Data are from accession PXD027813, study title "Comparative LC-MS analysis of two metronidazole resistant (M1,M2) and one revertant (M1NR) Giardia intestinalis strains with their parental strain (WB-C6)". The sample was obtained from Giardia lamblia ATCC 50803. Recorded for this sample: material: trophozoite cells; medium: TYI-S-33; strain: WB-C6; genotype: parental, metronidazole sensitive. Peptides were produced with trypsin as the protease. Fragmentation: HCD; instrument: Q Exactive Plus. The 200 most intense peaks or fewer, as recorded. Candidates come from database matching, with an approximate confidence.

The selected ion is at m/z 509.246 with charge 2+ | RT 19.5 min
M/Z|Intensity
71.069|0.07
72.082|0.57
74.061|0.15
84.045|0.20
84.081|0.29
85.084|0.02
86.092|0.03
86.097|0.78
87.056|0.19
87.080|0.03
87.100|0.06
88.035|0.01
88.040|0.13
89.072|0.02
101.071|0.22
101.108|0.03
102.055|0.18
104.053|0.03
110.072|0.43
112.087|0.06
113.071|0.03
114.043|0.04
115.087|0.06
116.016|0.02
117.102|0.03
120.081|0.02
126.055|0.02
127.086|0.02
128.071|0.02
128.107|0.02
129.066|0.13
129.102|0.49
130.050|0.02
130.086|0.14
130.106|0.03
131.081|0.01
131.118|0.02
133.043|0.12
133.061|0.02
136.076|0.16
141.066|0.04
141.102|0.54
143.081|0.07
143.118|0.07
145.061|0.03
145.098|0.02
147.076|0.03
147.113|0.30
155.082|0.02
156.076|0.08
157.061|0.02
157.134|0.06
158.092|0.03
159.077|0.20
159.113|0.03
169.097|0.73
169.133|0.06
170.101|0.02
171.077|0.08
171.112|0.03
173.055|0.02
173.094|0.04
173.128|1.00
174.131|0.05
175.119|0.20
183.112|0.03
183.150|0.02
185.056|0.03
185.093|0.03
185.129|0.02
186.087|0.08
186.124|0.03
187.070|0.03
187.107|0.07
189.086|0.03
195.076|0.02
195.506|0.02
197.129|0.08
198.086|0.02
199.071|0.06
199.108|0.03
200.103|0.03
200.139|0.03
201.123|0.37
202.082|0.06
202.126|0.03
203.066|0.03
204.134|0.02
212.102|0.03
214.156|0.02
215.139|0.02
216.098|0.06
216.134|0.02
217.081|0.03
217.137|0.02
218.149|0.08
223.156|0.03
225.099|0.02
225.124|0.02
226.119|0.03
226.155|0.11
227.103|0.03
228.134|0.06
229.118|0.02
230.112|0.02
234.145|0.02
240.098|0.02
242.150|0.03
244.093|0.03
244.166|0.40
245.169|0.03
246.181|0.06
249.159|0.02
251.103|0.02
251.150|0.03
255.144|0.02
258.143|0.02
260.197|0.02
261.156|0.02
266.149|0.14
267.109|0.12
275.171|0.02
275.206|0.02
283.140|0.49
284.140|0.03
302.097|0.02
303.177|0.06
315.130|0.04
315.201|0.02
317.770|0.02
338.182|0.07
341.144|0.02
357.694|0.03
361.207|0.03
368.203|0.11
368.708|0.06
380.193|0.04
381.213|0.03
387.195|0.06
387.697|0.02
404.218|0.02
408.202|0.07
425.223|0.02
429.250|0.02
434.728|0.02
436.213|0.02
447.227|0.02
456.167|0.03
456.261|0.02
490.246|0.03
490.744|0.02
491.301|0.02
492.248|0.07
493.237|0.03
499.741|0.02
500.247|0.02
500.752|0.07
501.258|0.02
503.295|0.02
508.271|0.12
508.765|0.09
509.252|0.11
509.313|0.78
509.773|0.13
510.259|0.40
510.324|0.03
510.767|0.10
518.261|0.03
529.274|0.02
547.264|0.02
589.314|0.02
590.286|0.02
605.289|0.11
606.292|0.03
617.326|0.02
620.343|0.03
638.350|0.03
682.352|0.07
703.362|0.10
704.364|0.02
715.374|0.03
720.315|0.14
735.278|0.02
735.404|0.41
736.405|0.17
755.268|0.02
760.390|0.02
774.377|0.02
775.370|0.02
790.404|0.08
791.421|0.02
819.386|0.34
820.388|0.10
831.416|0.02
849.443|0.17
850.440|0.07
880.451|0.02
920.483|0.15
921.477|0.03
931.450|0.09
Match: AGE(cam)NVEDVK - very weak; alternatively (cam)-AGENVEDVK - very weak
Interpreted peaks, assuming the first:
- y1, 147.113
- y2, 246.181
- y3, 361.207
- y4, 490.246
- y5, 589.314
- y6, 703.362
- b2, 129.066
- b3, 315.130
- y1-H2O, 129.102
- y1-NH3, 130.086
- y7-H2O²⁺, 436.213
- a2, 101.071
- imm(V), 72.082
- imm(E-H2O), 84.045
- imm(K-NH3), 84.081
- imm(N), 87.056
- imm(D), 88.040
- imm(K), 101.108
- imm(E), 102.055
- imm(K-NH3) iso1, 85.084
- y1-H2O iso1, 130.106
- y6 iso1, 704.364